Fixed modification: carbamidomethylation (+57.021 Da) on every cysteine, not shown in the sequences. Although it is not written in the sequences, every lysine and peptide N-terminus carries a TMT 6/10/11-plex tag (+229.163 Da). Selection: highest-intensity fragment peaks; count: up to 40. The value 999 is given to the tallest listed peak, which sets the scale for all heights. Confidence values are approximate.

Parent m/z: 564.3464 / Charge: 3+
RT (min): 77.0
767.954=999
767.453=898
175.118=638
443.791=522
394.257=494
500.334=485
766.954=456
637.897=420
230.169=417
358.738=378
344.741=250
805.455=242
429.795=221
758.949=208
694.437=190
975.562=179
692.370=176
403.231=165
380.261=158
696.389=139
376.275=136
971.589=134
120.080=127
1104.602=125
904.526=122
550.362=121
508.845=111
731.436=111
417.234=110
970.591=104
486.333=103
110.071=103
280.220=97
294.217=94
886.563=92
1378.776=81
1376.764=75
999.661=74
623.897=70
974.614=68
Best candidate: KEAVIQFLER
Chance of being right: 99%
Chemical formula: C72[13C]8H133N17[15N]2O20
Theoretical neutral mass: 1690.0183 Da
Precursor error: -0.6 ppm
Backbone bonds with an ion: 8 of 9
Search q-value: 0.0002
From protein: Nucleolar pre-ribosomal-associated protein 1 (Urb1, Q571H0)
Location: 693-702
Species: Mus musculus
Order not shown by the fragments: Q6-F7
Labelled peaks: 175.118 [y1+]; 443.791 [b4++]; 394.257 [b3++]; 500.334 [b5++]; 637.897 [b7++]; 230.169 [cleaved tag]; 358.738 [b2++]; 805.455 [y6+]; 694.437 [b8++]; 975.562 [y8+]; 692.370 [y5+]; 403.231 [y6++]; 120.080 [Imm-F]; 1104.602 [y9+]; 904.526 [y7+]; 294.217 [b1++]; 999.661 [b5+]

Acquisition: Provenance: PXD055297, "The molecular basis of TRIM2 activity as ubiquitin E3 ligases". The study covers Homo sapiens and Mus musculus. Sample details: method: TMT isobaric labelling, high pH reversed-phase fractionation, nanoLC-MS/MS DDA; fraction: fraction 7. The protease used was trypsin. Fragmented by HCD.